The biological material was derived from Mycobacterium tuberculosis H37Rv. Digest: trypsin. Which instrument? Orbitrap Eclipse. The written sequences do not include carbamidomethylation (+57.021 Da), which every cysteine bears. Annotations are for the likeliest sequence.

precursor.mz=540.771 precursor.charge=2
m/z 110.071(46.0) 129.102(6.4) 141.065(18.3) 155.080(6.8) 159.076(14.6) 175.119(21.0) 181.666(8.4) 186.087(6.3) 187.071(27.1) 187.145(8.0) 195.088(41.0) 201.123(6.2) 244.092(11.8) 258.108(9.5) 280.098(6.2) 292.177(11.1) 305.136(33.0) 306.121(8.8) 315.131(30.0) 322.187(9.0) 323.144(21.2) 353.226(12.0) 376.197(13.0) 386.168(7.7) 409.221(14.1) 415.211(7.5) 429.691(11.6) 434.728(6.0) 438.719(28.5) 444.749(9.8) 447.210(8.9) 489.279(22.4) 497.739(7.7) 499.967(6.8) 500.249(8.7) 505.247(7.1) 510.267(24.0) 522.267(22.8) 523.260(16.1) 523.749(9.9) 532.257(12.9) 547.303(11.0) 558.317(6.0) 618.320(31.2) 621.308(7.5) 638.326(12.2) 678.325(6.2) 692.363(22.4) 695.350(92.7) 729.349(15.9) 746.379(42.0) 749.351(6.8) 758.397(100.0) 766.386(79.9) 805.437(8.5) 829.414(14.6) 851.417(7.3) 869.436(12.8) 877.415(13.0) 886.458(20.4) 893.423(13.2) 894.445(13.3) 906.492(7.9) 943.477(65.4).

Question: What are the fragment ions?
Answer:
110.071,Imm-H
175.119,y1
195.088,b2
305.136,b3-H2O
306.121,b3-NH3
322.187,y2
323.144,b3
532.257,parent-NH3 2+
547.303,y4
758.397,y6
869.436,y7-NH3
886.458,y7
943.477,y8

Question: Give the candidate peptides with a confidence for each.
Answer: HGQPNPQFR [high, 99%]
Likely also present: ADQAGQTSFR/2 at m/z 540.76, with b2 187.071, b3 315.131, b4 386.168, y3 409.221, y4 510.267, y5 638.326, y6 695.350, y7 766.386, y8 894.445